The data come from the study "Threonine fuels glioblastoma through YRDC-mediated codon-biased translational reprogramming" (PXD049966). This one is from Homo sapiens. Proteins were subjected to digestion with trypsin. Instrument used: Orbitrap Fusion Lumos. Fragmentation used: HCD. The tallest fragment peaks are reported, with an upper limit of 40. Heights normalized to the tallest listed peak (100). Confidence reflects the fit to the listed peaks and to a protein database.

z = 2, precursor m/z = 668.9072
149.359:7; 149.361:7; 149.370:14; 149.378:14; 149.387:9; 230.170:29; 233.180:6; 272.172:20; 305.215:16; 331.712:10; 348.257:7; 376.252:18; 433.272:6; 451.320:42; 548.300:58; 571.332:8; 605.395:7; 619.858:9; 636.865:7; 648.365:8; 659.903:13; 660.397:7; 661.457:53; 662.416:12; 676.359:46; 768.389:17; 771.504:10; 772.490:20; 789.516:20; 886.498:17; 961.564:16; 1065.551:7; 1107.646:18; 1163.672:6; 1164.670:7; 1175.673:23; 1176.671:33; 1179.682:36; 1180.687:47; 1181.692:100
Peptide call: [TMTpro]-AGDQPLK[TMTpro] - near certain
Modifications: a TMTpro tag on the N-terminus and a TMTpro tag on K7
Chemical formula: C47[13C]14H103N11[15N]4O17
Mass error: -0.7 ppm
Bond coverage: 5 of 6
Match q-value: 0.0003
Protein match: Diphthine methyltransferase (DPH7, Q9BTV6)
Organism: Homo sapiens
Residues whose order the peaks leave open: P5-L6
Labelled peaks: 451.320 (y(1)), 661.457 (y(3)), 789.516 (y(4)), 961.564 (y(6)), 376.252 (b(1)), 433.272 (b(2)), 548.300 (b(3)), 676.359 (b(4)), 886.498 (b(6)), 771.504 (y(4)-H2O), 772.490 (y(4)-NH3), 348.257 (a(1)), 648.365 (a(4)), 659.903 (prec-H2O++), 660.397 (prec-NH3++), 305.215 (whole tag)